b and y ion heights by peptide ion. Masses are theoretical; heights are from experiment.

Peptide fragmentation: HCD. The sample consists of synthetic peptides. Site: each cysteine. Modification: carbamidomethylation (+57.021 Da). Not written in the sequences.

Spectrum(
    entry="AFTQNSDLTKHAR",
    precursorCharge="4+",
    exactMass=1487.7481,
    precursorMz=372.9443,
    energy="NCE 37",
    ms2=[(175.119, 539, "y1"), (192.111, 90, "y3^2+"), (219.113, 170, "b2"), (246.156, 420, "y2"), (256.159, 80, "y4^2+"), (306.682, 170, "y5^2+"), (320.160, 30, "b3"), (363.224, 120, "y6^2+"), (383.215, 999, "y3"), (420.738, 40, "y7^2+"), (464.254, 70, "y8^2+"), (511.310, 450, "y4"), (521.275, 40, "y9^2+"), (612.358, 519, "y5"), (725.442, 150, "y6"), (840.469, 50, "y7"), (927.501, 50, "y8")]
)

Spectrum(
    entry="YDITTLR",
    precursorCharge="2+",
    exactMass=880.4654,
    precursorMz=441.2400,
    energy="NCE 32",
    ms2=[(175.119, 280, "y1"), (279.098, 420, "b2"), (288.203, 60, "y2"), (389.251, 260, "y3"), (490.298, 929, "y4"), (603.382, 999, "y5"), (718.409, 769, "y6")]
)

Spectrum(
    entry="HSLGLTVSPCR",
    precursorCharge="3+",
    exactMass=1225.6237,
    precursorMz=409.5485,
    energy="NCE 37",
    ms2=[(175.119, 549, "y1"), (216.605, 270, "y3^2+"), (225.098, 480, "b2"), (260.121, 30, "y4^2+"), (305.171, 40, "b6^2+"), (335.150, 250, "y2"), (338.182, 100, "b3"), (395.204, 450, "b4"), (432.202, 779, "y3"), (508.288, 260, "b5"), (519.234, 999, "y4"), (609.336, 110, "b6"), (618.303, 260, "y5"), (719.350, 40, "y6")]
)